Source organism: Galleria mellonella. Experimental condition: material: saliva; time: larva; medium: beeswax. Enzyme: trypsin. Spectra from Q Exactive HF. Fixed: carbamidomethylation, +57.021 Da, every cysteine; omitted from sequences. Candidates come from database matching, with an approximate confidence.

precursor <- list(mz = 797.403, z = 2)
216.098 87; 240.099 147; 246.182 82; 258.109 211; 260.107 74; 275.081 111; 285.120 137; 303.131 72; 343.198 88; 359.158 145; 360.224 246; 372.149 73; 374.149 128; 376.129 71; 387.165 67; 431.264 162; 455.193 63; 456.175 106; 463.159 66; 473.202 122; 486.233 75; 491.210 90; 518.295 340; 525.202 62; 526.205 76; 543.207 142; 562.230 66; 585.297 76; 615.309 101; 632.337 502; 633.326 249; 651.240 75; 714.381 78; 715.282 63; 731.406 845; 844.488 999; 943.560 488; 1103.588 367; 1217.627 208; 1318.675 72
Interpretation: STSTNCVIVNSANVK
Certainty: 0.99
PTMs: only the fixed ones
Molecular formula: C64H112N20O25S
Intensity explained: 83%
Bonds covered: 11 of 14
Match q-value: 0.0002
Precursor neutral mass: 1592.791 Da
Order not fixed by the main ion series: S1-S3, V14-K15
Ion assignments: 844.488 is y8; 731.406 is y7; 632.337 is y6; 943.560 is y9; 1103.588 is y10; 518.295 is y5; 360.224 is y3; 258.109 is b3-H2O; 1217.627 is y11; 431.264 is y4; 359.158 is b4-H2O; 285.120 is int(STN-H2O); 374.149 is int(NCV); 473.202 is b5-H2O; 275.081 is int(NC); 615.309 is y6-NH3; 491.210 is b5; 343.198 is y3-NH3; 216.098 is int(TN); 246.182 is y2; 714.381 is y7-NH3; 651.240 is b6; 260.107 is int(CV); 303.131 is int(STN); 1318.675 is y12; 376.129 is int(TNC); 387.165 is int(NSAN); 463.159 is int(STNC)